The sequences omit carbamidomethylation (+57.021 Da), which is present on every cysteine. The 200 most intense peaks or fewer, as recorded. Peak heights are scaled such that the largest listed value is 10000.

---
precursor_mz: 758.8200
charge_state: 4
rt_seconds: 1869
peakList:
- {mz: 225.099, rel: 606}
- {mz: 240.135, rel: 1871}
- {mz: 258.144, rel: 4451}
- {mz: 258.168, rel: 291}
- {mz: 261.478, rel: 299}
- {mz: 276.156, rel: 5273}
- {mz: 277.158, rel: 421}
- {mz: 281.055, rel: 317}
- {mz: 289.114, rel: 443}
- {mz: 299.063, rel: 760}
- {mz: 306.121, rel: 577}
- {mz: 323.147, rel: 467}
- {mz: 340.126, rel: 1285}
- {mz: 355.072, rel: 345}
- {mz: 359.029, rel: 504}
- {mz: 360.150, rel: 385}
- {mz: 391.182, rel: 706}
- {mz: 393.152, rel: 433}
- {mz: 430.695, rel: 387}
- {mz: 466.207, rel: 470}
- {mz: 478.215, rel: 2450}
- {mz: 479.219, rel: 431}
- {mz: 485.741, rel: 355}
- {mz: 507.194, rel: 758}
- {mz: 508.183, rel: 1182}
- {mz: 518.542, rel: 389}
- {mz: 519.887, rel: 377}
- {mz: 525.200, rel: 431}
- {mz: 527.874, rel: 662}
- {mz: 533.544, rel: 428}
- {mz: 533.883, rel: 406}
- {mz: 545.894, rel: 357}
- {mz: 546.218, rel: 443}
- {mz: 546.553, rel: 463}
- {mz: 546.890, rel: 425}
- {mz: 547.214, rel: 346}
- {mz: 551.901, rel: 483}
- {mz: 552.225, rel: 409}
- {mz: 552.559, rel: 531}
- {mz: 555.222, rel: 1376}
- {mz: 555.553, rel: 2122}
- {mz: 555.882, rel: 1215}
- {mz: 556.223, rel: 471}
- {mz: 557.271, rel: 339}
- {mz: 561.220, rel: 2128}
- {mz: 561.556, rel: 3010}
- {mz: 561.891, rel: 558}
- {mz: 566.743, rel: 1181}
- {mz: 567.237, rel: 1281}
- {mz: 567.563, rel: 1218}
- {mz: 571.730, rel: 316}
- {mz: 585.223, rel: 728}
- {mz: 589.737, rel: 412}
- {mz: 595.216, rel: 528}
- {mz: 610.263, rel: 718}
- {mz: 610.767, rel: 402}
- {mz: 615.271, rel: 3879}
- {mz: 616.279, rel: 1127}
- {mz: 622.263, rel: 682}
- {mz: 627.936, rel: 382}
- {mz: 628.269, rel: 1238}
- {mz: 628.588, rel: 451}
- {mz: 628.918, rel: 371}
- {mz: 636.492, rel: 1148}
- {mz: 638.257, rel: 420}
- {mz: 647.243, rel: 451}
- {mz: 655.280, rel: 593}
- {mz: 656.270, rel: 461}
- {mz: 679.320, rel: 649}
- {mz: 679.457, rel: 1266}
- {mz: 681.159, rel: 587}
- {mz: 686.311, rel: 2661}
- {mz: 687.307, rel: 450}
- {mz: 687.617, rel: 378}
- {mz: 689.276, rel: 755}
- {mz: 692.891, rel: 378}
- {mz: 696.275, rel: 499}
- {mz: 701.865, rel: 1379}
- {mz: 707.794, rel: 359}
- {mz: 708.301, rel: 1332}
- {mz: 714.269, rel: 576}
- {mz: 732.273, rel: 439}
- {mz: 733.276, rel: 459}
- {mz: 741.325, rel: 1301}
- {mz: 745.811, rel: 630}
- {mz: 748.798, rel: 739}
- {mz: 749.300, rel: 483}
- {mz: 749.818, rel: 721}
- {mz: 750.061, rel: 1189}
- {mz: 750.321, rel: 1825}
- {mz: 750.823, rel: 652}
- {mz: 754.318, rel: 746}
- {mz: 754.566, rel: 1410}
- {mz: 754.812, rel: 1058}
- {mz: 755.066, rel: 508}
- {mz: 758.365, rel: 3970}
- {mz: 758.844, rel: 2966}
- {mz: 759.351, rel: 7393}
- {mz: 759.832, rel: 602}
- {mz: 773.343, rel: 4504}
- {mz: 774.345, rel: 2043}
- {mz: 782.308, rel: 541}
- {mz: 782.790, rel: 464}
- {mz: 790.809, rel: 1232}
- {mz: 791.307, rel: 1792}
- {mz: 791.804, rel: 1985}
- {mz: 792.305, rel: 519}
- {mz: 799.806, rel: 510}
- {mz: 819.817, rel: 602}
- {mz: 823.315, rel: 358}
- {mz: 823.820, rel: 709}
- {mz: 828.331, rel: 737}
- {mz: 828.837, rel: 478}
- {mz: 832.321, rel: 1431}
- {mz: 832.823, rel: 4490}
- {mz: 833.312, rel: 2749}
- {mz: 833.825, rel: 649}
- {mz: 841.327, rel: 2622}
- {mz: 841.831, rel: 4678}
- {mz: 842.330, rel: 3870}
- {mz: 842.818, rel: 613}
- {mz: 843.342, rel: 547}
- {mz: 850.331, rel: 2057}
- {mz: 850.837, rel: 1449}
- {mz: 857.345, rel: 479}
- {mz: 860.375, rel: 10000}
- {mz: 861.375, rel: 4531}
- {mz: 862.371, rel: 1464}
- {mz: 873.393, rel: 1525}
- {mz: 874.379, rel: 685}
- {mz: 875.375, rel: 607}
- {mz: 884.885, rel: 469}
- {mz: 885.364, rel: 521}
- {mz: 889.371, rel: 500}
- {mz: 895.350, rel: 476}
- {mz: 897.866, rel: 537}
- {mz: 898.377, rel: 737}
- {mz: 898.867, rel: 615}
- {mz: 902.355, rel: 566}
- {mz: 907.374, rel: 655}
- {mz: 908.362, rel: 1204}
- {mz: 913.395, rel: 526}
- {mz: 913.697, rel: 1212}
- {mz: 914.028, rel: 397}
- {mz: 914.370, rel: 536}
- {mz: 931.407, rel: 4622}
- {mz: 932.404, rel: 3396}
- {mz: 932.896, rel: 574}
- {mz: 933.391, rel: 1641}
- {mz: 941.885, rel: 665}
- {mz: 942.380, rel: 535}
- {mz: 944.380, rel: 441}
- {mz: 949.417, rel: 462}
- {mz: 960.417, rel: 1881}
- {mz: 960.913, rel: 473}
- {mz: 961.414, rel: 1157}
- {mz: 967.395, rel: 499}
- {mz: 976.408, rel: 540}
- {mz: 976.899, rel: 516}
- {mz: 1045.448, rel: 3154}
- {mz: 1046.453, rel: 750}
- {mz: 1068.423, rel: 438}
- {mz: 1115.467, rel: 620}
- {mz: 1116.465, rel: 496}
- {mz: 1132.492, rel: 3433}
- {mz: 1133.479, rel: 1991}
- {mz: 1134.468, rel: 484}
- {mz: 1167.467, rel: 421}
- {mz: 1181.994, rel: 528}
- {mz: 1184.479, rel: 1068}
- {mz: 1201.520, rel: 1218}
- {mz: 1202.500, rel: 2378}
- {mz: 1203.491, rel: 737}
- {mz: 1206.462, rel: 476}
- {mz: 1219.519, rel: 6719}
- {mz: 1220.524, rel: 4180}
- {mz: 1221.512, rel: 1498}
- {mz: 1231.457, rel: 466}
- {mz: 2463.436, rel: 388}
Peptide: QGHSDSHYSSHSSSNTLSSNASSAHSDEK via the M+1 peak
Conf.: 65%
Other possibilities: QGHSDSHYSSHSSSN[Deamidated]TLSSNASSAHSDEK 25%
Deamidation and a 13C precursor both add about 1 Da.
Protein match: Signal-induced proliferation-associated 1-like protein 1 (SIPA1L1, O43166)
Protein positions: 1274-1302
Measured neutral mass: 3031.251 Da (M+1 peak)
Fragment assignments for the leading candidate:
* 225.099 = internal-HS
* 258.144 = y2-H2O+
* 276.156 = y2+
* 277.158 = y2+ iso1
* 289.114 = internal-SSN
* 306.121 = b3-NH3+
* 323.147 = b3+
* 340.126 = internal-HSD
* 360.150 = internal-SSNA
* 391.182 = y3+
* 393.152 = b4-NH3+
* 430.695 = y8++
* 466.207 = y9++
* 478.215 = y4+
* 479.219 = y4+ iso1
* 507.194 = b5-H2O+
* 508.183 = b5-NH3+
* 525.200 = b5+
* 533.544 = b15+++
* 533.883 = b15+++ iso1
* 566.743 = y11++
* 567.237 = b16+++
* 595.216 = b6-NH3+
* 610.263 = y12++
* 610.767 = y12++ iso1
* 615.271 = y5+
* 616.279 = y5+ iso1
* 647.243 = b12-NH3++
* 686.311 = y6+
* 732.273 = b7-NH3+
* 733.276 = b7-NH3+ iso1
* 754.318 = p-NH3++++
* 754.566 = p-NH3++++ iso1
* 754.812 = p-NH3++++ iso2
* 755.066 = p-NH3++++ iso3
* 773.343 = y7+
* 774.345 = y7+ iso1
* 790.809 = b15-H2O++
* 791.307 = b15-NH3++
* 791.804 = b15-NH3++ iso1
* 792.305 = b15-NH3++ iso2
* 799.806 = b15++
* 841.327 = b16-H2O++
* 841.831 = b16-NH3++
* 842.330 = b16-NH3++ iso1
* 850.331 = b16++
* 850.837 = b16++ iso1
* 860.375 = y8+
* 861.375 = y8+ iso1
* 862.371 = y8+ iso2
* 895.350 = b8-NH3+
* 897.866 = b17-H2O++
* 898.377 = b17-NH3++
* 913.395 = y9-H2O+
* 931.407 = y9+
* 932.404 = y9+ iso1
* 941.885 = b18-NH3++
* 942.380 = b18-NH3++ iso1
* 949.417 = y27+++
* 1045.448 = y10+
* 1046.453 = y10+ iso1
* 1068.423 = b10-H2O+
* 1115.467 = y11-NH3+
* 1116.465 = y11-NH3+ iso1
* 1132.492 = y11+
* 1133.479 = y22-NH3++
* 1201.520 = y12-H2O+
* 1202.500 = y12-NH3+
* 1206.462 = b11-NH3+
* 1219.519 = y12+
* 1220.524 = y12+ iso1

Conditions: The sample is from Homo sapiens. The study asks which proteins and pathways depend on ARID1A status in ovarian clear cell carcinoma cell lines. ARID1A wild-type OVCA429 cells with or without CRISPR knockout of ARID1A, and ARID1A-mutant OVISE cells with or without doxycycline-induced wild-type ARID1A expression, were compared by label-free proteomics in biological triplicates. Sample conditions: strain: OVISE; material: cultured cells; genotype: ARID1A mutant with tet-inducible wild-type ARID1A; treatment: vehicle (DMSO); time: 96 h; medium: RPMI 1640 with 10% fetal calf serum. The protease here was trypsin. Fragmentation was done with HCD.